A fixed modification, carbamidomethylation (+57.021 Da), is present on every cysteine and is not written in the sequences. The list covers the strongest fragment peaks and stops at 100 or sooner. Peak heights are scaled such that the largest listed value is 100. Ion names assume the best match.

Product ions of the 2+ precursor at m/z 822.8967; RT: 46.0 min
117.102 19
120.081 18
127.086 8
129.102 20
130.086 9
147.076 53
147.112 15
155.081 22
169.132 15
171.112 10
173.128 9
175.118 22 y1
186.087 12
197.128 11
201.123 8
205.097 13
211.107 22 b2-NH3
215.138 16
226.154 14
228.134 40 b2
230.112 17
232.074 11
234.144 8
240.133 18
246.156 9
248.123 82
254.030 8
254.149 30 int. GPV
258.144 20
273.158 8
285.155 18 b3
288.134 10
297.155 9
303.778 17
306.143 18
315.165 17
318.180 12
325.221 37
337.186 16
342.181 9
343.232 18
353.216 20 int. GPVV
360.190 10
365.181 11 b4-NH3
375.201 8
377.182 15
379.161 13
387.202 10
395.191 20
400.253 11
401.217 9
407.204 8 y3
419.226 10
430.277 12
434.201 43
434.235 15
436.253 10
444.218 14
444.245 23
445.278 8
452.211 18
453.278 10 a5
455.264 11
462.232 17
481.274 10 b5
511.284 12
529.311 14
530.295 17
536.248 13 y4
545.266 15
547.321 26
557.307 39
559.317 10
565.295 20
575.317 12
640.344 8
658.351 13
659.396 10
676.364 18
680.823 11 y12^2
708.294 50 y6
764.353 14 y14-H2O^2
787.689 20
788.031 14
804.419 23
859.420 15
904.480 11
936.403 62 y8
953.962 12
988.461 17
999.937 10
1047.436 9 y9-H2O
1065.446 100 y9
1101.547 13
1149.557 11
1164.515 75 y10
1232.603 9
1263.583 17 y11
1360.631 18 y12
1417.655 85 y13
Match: VQGPVVELDGDEMTR
Assignment confidence: confident
Mods: none
Calculated mass: 1643.7825 Da
Mass error: -2.2 ppm
Intensity explained: 34%
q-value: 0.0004
Neutral mass: 1643.779 Da
Order not shown by the fragments: V1-Q2, L8-D9, G10-D11, M13-T14

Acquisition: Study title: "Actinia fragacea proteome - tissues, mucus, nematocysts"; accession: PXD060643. organism=Actinia fragacea. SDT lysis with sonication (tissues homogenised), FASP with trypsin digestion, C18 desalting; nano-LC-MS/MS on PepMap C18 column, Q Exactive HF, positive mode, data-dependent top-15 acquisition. Sample details: extract: SDT buffer protein extract, trypsin digest. Enzyme: trypsin. The instrument was Q Exactive HF, and the fragmentation method was HCD.